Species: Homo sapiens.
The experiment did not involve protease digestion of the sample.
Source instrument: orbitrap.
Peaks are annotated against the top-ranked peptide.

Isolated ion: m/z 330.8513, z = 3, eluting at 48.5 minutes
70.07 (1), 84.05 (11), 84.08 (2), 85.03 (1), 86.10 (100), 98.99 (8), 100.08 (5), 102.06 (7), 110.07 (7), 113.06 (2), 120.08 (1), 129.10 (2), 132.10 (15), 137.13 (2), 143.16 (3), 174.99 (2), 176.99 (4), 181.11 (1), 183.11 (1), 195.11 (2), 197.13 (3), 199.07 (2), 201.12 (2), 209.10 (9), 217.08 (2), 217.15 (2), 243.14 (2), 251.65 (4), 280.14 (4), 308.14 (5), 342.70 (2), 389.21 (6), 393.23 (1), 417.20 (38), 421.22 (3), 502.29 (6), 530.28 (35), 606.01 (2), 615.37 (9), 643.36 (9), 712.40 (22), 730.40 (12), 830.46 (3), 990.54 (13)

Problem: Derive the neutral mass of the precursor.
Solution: Take the m/z, subtract 1.00728, multiply what remains by 3, and you get 989.532 Da.

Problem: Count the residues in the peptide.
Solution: 9 residues.

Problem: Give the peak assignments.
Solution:
- 84.05: Imm-E-H2O
- 86.10: Imm-L/I
- 102.06: Imm-E
- 110.07: Imm-H
- 132.10: y1
- 181.11: a2
- 183.11: internal IS-H2O
- 199.07: internal SE-H2O
- 201.12: internal IS
- 209.10: b2
- 217.08: internal SE
- 243.14: y2-H2O
- 280.14: b3
- 389.21: a4
- 393.23: internal AAHI
- 417.20: b4
- 421.22: b8-H2O++
- 502.29: a5
- 530.28: b5
- 712.40: b7-H2O
- 730.40: b7
- 990.54: parent

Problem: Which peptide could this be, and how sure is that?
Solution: HAAHIISEL
Confidence: almost certain, 99%

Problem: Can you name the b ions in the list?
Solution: b2, b3, b4, b5 and b7.

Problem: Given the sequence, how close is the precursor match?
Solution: Theoretical m/z = 330.8504, thus error = +2.7 ppm.

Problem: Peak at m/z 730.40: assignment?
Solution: The ion observed at m/z 730.40 is b7. It represents the first 7 residues (HAAHIIS), charge 1+.